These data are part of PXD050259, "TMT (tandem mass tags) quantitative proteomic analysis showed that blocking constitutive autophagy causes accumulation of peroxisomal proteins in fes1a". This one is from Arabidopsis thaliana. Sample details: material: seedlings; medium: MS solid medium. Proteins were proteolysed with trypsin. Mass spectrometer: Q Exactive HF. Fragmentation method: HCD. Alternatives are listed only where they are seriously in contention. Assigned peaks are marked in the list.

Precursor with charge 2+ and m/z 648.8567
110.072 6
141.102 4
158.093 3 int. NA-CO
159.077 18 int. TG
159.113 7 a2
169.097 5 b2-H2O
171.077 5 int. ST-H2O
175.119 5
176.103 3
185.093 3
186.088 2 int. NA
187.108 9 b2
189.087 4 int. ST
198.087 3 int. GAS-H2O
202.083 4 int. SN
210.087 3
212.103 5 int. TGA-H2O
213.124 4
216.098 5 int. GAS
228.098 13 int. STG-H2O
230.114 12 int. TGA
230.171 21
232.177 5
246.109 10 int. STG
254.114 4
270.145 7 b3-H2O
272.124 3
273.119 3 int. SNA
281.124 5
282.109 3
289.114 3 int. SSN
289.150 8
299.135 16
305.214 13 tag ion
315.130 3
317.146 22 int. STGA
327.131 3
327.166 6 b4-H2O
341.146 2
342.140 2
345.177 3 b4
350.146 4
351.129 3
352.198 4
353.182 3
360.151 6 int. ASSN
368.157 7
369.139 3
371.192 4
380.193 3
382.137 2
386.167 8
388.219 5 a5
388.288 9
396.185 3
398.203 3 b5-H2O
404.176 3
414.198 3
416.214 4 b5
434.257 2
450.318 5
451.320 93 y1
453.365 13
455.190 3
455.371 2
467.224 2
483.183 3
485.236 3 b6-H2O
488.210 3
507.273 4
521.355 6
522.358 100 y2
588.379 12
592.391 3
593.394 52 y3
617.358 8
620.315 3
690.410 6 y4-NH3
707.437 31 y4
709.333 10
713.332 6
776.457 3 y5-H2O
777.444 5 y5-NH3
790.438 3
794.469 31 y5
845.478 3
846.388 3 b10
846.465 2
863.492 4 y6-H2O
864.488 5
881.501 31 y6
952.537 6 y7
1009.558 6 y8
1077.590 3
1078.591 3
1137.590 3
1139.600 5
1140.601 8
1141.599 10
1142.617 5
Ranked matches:
#1 VSTGASSNAAK[TMTpro] (prob. 99%)
PTMs: a TMTpro tag on K11 | Calculated monoisotopic mass: 1295.7006 Da | Precursor mass error: -1.3 ppm | Backbone bonds with an ion: 9 of 10 | Measured neutral mass: 1295.699 Da | Order not fixed by the main ion series: V1-S2